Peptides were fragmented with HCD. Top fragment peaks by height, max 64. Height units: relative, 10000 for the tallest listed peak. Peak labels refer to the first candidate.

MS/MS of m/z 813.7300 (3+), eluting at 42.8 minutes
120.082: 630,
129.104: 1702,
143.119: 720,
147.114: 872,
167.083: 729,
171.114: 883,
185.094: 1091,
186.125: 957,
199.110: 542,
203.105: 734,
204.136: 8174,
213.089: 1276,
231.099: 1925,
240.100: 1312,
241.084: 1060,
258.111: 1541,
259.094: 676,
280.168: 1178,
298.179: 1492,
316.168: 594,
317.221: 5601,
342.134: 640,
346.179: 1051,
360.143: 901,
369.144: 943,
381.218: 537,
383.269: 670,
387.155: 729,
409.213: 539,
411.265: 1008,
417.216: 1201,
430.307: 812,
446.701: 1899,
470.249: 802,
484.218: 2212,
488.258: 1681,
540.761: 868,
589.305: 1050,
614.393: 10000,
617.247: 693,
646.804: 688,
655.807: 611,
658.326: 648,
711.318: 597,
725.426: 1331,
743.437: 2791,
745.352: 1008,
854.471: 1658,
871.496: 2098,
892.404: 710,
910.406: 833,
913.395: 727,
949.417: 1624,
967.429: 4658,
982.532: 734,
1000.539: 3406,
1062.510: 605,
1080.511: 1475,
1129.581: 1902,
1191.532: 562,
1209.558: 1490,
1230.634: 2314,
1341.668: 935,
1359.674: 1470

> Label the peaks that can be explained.
y6 614.39; y2 204.14; y3 317.22; b10 967.43; y9 1000.54; y7 743.44; y11 1230.63; y8 871.50; int(ET) 231.10; y10 1129.58; y1-H2O 129.10; b5 488.26; y8-NH3 854.47; b10-H2O 949.42; int(EQ) 258.11; int(PSI) 298.18; b12 1209.56; b11 1080.51; y12 1359.67; y7-H2O 725.43; int(EQ-H2O) 240.10; int(ET-H2O) 213.09; b4 417.22; int(PSI-H2O) 280.17; int(PS) 185.09; int(EE-H2O) 241.08; b3 346.18; b6 589.31; b8-H2O 745.35; int(PSII) 411.27; y2-H2O 186.13; int(EEQ-H2O) 369.14; y12-H2O 1341.67; int(ETE) 360.14; a2 171.11; y1 147.11; b9 910.41; y4 430.31; b5-H2O 470.25; int(ET-CO) 203.11; y9-H2O 982.53; int(PS-H2O) 167.08; int(EEQ) 387.16; int(EE) 259.09; b7-H2O 658.33; int(ETE-H2O) 342.13; imm F 120.08; b11-H2O 1062.51; int(PFA) 316.17; b2 199.11

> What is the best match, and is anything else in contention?
#1 TPFAATSSM(ox)GLETEEQEPSIIGK: 98%

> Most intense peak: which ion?
The peak at m/z 614.393 comes from y6, that is, the last 6 residues (PSIIGK), charge 1+.